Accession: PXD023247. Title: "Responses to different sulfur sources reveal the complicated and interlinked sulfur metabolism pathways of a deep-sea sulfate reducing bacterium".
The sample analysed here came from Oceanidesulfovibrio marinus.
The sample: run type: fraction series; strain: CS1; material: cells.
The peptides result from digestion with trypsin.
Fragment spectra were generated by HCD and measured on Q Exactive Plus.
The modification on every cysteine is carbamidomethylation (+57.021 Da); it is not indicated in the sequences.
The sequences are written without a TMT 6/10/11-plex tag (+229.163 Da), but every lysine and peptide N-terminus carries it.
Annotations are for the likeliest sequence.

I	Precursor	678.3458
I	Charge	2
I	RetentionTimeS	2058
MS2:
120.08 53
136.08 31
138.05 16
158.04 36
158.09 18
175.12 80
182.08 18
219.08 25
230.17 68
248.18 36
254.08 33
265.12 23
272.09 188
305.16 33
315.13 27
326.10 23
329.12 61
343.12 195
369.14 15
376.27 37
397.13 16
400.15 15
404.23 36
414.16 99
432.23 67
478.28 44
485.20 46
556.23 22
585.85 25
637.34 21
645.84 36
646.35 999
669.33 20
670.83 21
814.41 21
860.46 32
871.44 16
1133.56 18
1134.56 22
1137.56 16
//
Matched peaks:
175.12 y(1) +R
478.28 y(4) +GVF
432.23 b(2) +SD
158.09 y(1)-NH3
305.16 y(2)-NH3
860.46 y(8)-CH4SO
814.41 b(6)-CH4SO
871.44 b(7)-CH4SO
404.23 a(2)
646.35 precursor-CH4SO++
669.33 precursor-H2O++
120.08 imm(F)
230.17 cleaved tag
Top candidate: SDM(ox)GLEGVFR [0.90]
Modified residues: oxidation on M3
Chemical formula: C55[13C]4H95N14[15N]O19S
Calculated monoisotopic mass: 1354.6754 Da
Precursor mass error: +1.2 ppm
Intensity explained: 57%
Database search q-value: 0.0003
Protein match: DNA-directed RNA polymerase subunit beta (rpoB, A0ABX6NLD5)
Measured neutral mass: 1354.677 Da
Stretches of unproven order: S1-D2, M3-E6, G7-F9